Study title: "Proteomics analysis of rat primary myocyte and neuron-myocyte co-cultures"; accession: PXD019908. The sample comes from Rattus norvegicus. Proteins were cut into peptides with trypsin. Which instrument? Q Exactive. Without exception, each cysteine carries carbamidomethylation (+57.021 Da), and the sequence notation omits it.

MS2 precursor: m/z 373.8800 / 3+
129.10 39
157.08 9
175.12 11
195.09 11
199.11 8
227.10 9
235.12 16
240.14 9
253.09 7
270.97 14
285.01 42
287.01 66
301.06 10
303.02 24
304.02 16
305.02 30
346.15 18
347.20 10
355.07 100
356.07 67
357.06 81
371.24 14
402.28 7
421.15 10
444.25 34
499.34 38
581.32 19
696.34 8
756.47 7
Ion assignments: 402.28 y3, 499.34 y4, 756.47 y6, 235.12 b2, 129.10 y1-H2O, 346.15 b3-H2O
Peptide: HPEEKPVRK 90%
PTMs: none | Formula: C49H82N16O14 | Calculated mass: 1118.6196 Da | Precursor mass error: -1.3 ppm